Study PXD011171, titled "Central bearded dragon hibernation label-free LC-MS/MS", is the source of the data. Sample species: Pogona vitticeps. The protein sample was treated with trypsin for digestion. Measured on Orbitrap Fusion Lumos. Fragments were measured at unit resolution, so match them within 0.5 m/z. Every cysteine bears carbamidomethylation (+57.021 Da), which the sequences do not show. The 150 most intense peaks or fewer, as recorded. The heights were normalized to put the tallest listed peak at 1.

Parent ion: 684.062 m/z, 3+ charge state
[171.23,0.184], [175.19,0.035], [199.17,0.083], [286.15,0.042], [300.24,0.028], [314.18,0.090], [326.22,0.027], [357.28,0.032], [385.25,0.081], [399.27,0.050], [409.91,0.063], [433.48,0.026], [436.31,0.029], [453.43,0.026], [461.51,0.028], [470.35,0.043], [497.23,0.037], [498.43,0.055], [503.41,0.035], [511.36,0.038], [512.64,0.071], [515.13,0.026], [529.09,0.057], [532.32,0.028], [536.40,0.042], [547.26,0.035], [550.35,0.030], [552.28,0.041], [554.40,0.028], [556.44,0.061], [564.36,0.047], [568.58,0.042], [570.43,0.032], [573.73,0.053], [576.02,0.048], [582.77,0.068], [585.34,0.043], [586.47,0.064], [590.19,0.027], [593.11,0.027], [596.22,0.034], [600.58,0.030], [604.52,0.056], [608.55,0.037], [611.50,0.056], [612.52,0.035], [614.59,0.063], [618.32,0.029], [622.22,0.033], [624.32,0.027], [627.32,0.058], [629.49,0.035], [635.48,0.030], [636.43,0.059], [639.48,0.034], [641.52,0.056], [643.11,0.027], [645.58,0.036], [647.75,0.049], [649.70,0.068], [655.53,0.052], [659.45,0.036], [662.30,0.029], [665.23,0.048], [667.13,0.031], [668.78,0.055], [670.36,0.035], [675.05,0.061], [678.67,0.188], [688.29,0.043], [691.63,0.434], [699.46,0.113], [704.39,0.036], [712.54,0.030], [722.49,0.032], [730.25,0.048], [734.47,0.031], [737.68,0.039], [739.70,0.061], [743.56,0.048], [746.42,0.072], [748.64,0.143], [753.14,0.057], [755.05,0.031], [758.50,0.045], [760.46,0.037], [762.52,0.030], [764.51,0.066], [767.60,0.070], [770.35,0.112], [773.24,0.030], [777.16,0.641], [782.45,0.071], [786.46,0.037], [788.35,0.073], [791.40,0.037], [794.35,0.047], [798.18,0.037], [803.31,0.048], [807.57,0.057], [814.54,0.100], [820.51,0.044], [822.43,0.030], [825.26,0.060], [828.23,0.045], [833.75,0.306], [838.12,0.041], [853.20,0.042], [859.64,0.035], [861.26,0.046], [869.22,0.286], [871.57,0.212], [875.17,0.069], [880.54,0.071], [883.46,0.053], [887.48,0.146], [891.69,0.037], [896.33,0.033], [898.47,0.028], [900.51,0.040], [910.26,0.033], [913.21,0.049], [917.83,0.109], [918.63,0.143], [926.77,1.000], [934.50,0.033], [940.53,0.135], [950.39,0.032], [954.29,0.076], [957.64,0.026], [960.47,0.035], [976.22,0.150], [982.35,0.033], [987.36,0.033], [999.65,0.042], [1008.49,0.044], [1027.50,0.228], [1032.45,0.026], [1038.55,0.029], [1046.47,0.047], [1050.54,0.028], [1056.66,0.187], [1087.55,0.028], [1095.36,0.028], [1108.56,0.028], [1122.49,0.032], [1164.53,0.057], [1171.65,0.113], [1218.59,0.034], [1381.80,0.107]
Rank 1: VVDALGNPIDGKGPITSKLR 0.99
Modified residues: none
Molecular formula: C90H156N26O28
Calculated mass: 2049.1582 Da
Explained intensity: 41%
From protein: ATP synthase subunit alpha (ATP5F1A, A0ABM5FUJ3)
Fragment ions: 175.19 -> y1+ | 503.41 -> y4+ | 814.54 -> y7+ | 871.57 -> y8+ | 999.65 -> y9+ | 1056.66 -> y10+ | 1171.65 -> y11+ | 1381.80 -> y13+ | 691.63 -> y13++ | 748.64 -> y14++ | 777.16 -> y15++ | 833.75 -> y16++ | 869.22 -> y17++ | 926.77 -> y18++ | 976.22 -> y19++ | 199.17 -> b2+ | 314.18 -> b3+ | 385.25 -> b4+ | 699.46 -> y6-H2O+ | 171.23 -> a2+ | 286.15 -> a3+